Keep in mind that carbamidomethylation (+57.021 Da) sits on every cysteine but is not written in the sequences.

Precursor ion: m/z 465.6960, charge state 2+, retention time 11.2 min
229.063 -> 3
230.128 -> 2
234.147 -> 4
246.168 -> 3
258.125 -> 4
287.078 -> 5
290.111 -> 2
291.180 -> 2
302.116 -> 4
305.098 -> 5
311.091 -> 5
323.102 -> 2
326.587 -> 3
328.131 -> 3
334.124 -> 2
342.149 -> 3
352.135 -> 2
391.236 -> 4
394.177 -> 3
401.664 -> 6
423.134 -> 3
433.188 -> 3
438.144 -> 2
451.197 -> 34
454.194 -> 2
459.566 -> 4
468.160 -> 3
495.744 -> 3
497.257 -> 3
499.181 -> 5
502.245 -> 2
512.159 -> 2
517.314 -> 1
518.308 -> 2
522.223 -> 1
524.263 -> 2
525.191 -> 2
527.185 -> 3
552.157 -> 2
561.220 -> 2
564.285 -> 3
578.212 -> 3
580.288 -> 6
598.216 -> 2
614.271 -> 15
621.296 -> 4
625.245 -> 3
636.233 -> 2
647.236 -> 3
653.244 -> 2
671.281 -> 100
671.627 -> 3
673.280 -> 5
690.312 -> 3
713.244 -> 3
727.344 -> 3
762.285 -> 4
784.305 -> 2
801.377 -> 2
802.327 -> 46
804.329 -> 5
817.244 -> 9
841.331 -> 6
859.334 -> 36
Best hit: AGMGYCGSK
Reliability: 99%
Lower-ranked matches: n/a
PTMs: only the fixed ones; Elemental formula: C37H59N11O13S2; Calculated mass: 929.3735 Da; Share of listed intensity explained: 61%; Source protein: Inosine-5'-monophosphate dehydrogenase (guaB, A0A1M7C5P0); Protein's organism: Flavobacterium johnsoniae; Precursor neutral mass: 929.377 Da
Fragment matches: 234.147: y2 +SK, 451.197: y4 +CG, 614.271: y5 +Y, 671.281: y6 +G, 802.327: y7 +M, 401.664: y7 2+, 859.334: y8 +G, 433.188: y4-H2O, 784.305: y7-H2O, 841.331: y8-H2O, 352.135: MGY internal, 438.144: GYCG internal

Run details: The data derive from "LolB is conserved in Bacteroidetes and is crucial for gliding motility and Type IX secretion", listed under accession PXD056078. Organism: Flavobacterium johnsoniae. The enzyme used for digestion was trypsin. Instrument used: timsTOF Pro.